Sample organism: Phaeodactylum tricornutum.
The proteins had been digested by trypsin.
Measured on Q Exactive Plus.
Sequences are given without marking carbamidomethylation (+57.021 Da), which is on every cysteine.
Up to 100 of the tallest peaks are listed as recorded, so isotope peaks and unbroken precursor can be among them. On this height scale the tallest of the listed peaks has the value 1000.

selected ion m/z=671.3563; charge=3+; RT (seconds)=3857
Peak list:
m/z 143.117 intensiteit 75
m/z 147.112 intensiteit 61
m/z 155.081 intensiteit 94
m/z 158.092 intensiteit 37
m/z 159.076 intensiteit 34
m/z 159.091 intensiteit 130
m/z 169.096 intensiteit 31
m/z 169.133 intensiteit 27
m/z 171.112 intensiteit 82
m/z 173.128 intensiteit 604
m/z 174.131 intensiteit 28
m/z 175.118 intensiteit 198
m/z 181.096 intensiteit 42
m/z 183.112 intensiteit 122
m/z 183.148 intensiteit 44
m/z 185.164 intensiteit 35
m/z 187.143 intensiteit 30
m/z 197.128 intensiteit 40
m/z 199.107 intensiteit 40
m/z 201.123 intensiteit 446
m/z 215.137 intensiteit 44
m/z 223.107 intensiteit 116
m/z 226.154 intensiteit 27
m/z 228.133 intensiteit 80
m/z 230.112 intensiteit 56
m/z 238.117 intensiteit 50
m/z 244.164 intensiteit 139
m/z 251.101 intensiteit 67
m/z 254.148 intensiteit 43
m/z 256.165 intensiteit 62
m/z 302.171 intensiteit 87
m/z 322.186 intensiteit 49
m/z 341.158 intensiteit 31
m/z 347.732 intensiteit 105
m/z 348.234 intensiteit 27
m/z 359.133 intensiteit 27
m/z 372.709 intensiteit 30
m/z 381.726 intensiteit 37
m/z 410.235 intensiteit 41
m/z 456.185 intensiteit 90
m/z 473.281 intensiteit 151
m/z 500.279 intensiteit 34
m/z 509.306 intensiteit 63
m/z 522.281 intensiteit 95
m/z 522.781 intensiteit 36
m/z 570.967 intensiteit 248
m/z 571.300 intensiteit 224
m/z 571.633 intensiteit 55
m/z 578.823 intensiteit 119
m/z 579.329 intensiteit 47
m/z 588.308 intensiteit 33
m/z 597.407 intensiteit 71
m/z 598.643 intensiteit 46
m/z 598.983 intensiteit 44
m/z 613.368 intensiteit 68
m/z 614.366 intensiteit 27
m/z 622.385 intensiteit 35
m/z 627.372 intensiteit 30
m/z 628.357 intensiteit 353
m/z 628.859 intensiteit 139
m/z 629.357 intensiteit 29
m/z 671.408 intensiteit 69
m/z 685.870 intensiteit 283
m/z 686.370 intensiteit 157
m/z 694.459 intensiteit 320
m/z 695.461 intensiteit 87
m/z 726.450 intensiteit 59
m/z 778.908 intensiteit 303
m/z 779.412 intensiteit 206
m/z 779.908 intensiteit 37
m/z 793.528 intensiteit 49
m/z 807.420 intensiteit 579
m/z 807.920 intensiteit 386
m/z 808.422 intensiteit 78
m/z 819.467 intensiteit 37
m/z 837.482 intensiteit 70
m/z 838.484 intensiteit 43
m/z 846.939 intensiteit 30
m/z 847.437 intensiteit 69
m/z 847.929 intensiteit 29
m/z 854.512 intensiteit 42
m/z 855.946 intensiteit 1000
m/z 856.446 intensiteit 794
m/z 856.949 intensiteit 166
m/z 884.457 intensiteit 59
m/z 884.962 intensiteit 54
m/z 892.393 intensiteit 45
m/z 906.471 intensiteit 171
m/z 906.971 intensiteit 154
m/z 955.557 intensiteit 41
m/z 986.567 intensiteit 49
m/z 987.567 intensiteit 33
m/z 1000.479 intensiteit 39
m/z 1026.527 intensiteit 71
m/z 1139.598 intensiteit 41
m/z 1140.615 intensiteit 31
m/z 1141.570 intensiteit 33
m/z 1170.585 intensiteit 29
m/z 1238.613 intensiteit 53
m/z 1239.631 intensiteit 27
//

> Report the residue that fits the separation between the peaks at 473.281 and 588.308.
The gap is 115.027, which matches aspartate (D), residue mass 115.027.

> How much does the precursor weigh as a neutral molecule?
The neutral mass is 2011.047 Da, from (m/z − 1.00728) × 3.

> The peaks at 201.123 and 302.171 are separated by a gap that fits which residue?
Gap 101.048: threonine (T), residue mass 101.048.

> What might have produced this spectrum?
1) SLTPGWDVLGLERDVAQR, confident, 99%

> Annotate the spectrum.
int. LG-CO	143.117
int. PG	155.081
y1-NH3	158.092
imm(W)	159.091
int. LG	171.112
a2	173.128
a2 M+1	174.131
y1	175.118
int. TP-H2O	181.096
b2-H2O	183.112
int. LT-CO	187.143
int. LT-H2O	197.128
int. TP	199.107
b2	201.123
int. LT	215.137
b3	302.171
int. PGW	341.158
int. GWD	359.133
y6++	372.709
int. PGWD	456.185
y4	473.281
y9++	522.281
y9++ M+1	522.781
y15+++	570.967
y15+++ M+1	571.300
y15+++ M+2	571.633
y10++	578.823
y10++ M+1	579.329
y5	588.308
y11++	628.357
y11++ M+1	628.859
y11++ M+2	629.357
y12++	685.870
y12++ M+1	686.370
y13++	778.908
y13++ M+1	779.412
y13++ M+2	779.908
y14++	807.420
y14++ M+1	807.920
y14++ M+2	808.422
y15-NH3++	847.437
y15++	855.946
y15++ M+1	856.446
y15++ M+2	856.949
y16++	906.471
y16++ M+1	906.971
b10	1026.527
b11	1139.598